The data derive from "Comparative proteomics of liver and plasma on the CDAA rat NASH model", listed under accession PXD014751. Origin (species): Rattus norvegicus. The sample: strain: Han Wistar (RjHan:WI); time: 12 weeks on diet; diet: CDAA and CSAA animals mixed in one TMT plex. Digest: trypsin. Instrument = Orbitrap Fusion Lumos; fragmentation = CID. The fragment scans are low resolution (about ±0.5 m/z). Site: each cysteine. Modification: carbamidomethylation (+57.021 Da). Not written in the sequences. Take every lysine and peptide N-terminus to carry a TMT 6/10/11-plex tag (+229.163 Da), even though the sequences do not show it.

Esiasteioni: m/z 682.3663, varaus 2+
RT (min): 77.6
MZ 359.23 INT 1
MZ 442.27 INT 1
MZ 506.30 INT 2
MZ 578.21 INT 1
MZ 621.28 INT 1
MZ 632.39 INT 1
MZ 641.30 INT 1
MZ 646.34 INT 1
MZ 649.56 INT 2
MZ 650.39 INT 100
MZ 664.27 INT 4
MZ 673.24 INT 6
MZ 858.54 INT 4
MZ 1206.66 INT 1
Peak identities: y7 = 858.54; b2 = 506.30; p-H2O(2+) = 673.24
Sequences that fit:
  EM[Oxidation]PEGAAGK (prob. 90%)
Chemical formula: C52[13C]8H100N12[15N]2O19S; Calculated mass: 1362.7219 Da; Matched intensity: 9%; Backbone bonds with an ion: 1 of 8; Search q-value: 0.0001; From protein: Very long chain fatty acid elongase 2 (Elovl2, D4A612); Location: 248-256; Measured neutral mass: 1362.718 Da; Stretches of unproven order: E1-M2, P3-K9